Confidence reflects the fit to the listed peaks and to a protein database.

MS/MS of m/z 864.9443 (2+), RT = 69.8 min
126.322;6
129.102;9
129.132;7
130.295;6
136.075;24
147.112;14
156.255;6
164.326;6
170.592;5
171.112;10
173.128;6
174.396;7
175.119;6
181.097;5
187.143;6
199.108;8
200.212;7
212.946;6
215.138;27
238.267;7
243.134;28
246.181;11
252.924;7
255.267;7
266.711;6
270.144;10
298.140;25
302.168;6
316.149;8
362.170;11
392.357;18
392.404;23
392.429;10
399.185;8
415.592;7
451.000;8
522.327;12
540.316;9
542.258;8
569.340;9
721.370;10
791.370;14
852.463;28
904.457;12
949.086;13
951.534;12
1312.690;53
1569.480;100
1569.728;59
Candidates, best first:
#1 DSITPTYVC[+57.0215]AVLYVK: 99%
Formula: C79H125N17O24S | Theoretical neutral mass: 1727.8804 Da | Precursor mass error: -3.7 ppm | Explained intensity: 31% | Backbone bonds with an ion: 7 of 14 | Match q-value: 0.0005 | Protein match: Glucose-6-phosphate 1-dehydrogenase (A0A5K4F9P4) | Protein positions: 329-343 | Species: Schistosoma mansoni
Matched peaks:
m/z 129.10: y1-H2O
m/z 136.08: imm(Y)
m/z 147.11: y1
m/z 246.18: y2
m/z 298.14: b3-H2O
m/z 302.17: int(SIT)
m/z 316.15: b3
m/z 362.17: int(PTY)
m/z 399.19: b4-H2O
m/z 522.33: y4
m/z 852.46: y7
m/z 951.53: y8
m/z 1312.69: y11

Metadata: Taxonomy: Schistosoma mansoni. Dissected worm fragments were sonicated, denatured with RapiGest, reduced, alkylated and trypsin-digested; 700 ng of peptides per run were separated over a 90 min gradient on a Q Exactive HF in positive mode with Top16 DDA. Experimental condition: material: esophageal fragment of adult worm; time: adult, 45 days after mouse infection. Digestion enzyme: trypsin. The instrument was Q Exactive HF.